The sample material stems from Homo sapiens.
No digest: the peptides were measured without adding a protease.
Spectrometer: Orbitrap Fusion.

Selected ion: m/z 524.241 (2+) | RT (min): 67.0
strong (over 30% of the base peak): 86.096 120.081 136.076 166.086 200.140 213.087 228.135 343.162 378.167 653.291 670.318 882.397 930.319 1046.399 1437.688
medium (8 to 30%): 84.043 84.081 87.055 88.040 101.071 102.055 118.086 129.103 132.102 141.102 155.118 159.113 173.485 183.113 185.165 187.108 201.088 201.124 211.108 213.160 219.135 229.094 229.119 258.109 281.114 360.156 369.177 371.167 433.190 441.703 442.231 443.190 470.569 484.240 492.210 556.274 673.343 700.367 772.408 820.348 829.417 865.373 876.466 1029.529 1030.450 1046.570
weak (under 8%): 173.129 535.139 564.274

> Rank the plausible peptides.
{"NLDVNNPDF": "99%"}

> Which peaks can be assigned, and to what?
imm L/I (86.096), a1 (87.055), imm D (88.040), imm F (120.081), y1 (166.086), a2 (200.140), internal-LD-CO (201.124), b2-NH3 (211.108), internal-PD (213.087), b2 (228.135), internal-NN (229.094), internal-LD (229.119), y2 (281.114), b3 (343.162), y3-H2O (360.156), y3 (378.167), b4 (442.231), internal-DVNN (443.190), y4 (492.210), b5 (556.274), b6-NH3 (653.291), b6 (670.318), y7 (820.348), b8-NH3 (865.373), b8 (882.397)